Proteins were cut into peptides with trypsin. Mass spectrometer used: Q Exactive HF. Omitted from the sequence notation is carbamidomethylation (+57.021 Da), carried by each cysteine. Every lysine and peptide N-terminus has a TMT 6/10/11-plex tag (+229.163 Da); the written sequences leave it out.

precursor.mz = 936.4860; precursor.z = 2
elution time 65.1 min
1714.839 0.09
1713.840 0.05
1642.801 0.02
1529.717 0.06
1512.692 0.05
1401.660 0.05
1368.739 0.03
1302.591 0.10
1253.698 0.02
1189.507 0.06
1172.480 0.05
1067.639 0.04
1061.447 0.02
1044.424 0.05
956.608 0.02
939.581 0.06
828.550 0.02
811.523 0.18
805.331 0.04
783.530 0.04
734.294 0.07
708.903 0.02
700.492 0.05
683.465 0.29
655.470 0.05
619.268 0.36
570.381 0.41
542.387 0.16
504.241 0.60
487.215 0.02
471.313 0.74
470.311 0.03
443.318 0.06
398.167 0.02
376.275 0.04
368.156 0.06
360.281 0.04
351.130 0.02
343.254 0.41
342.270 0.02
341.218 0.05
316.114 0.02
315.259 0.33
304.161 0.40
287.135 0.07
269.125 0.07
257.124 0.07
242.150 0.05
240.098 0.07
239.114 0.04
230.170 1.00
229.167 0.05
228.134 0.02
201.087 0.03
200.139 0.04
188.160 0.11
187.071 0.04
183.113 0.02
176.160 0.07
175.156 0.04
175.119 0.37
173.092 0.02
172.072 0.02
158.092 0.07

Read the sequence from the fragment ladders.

From precursor m/z 936.4860 and charge 2+, the neutral mass comes to 1870.957 Da.

The y ions, taken from the C-terminus, build up from water plus a proton (19.018):
y1 175.119: +156.101 = R
y2 304.161: +129.042 = E
y4 504.241: +200.080 = possibly A + E (order not shown)
y5 619.268: +115.027 = D
y6 734.294: +115.026 = D
y7 805.331: +71.037 = A
y9 1061.447: +256.116 = a gap consistent with Q + Q
y10 1189.507: +128.060 = Q
y11 1302.591: +113.084 = L/I
y12 1401.660: +99.069 = V
y13 1529.717: +128.057 = Q
From the last y ion up to MH+: 342.25 = L/I with the terminal +229.16

Take a proton (1.007) as the start and read the b series from the N-terminus:
b1 343.254: +342.247 = L/I with the terminal +229.16
b2 471.313: +128.059 = Q
b3 570.381: +99.068 = V
b4 683.465: +113.084 = L/I
b5 811.523: +128.058 = Q
b6 939.581: +128.058 = Q
b7 1067.639: +128.058 = Q
b9 1253.698: +186.059 = possibly A + D, or E + G (order not shown)
b10 1368.739: +115.041 = D

From these steps alone: LQVLQQQADD{200.080}ER. I and L are not distinguished.

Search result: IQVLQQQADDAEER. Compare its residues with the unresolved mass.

Gap 200.080 -> AE (200.080)
The whole peptide comes to 1870.959 Da, against 1870.957 measured.

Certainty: 0.99
Fragment matches: 175.119 -> y1 | 304.161 -> y2 | 504.241 -> y4 | 619.268 -> y5 | 734.294 -> y6 | 805.331 -> y7 | 1061.447 -> y9 | 1189.507 -> y10 | 1302.591 -> y11 | 1401.660 -> y12 | 1529.717 -> y13 | 343.254 -> b1 | 471.313 -> b2 | 570.381 -> b3 | 683.465 -> b4 | 811.523 -> b5 | 939.581 -> b6 | 1067.639 -> b7 | 1253.698 -> b9 | 1368.739 -> b10 | 158.092 -> y1-NH3 | 287.135 -> y2-NH3 | 487.215 -> y4-NH3 | 1044.424 -> y9-NH3 | 1172.480 -> y10-NH3 | 1512.692 -> y13-NH3 | 315.259 -> a1 | 443.318 -> a2 | 542.387 -> a3 | 655.470 -> a4 | 783.530 -> a5 | 173.092 -> int(AE-CO) | 187.071 -> int(AD) | 200.139 -> int(QV-CO) | 201.087 -> int(AE) | 228.134 -> int(QV) | 242.150 -> int(LQ) | 257.124 -> int(QQ) | 316.114 -> int(DAE) | 341.218 -> int(QVL) | 230.170 -> whole tag